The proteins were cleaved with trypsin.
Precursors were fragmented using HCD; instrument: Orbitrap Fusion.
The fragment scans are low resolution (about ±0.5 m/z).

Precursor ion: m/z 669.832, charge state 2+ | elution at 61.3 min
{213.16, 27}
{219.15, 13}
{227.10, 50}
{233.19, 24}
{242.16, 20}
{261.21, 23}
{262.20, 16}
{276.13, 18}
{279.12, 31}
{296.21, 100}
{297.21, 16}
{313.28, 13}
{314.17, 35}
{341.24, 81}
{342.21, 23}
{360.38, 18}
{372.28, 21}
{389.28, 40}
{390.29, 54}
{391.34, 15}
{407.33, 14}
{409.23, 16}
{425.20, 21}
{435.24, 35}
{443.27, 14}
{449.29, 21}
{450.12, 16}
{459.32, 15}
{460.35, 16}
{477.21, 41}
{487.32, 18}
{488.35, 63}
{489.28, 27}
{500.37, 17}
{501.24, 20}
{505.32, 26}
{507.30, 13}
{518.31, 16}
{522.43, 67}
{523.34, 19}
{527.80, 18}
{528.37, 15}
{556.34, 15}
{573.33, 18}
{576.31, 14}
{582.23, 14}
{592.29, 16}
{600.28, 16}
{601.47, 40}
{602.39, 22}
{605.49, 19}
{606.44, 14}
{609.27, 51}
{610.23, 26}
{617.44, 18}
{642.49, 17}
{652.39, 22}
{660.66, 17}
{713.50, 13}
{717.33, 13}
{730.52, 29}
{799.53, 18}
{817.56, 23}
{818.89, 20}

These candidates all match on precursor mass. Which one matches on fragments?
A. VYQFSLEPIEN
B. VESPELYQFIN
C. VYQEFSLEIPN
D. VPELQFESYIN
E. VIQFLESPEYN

It is E, VIQFLESPEYN. Matched ions (b and y): 3 for A, 1 for B, 1 for C, 1 for D and 10 for E.

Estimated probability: 99%
Peak assignments: 213.16 = b2; 279.12 = y2-NH3; 296.21 = y2; 313.28 = a3; 341.24 = b3; 425.20 = y3; 460.35 = a4; 488.35 = b4; 489.28 = b4 13C; 522.43 = y4; 523.34 = y4 13C; 592.29 = y5-NH3; 601.47 = b5; 609.27 = y5; 610.23 = y5 13C; 713.50 = b6-NH3; 730.52 = b6; 799.53 = b7-H2O; 817.56 = b7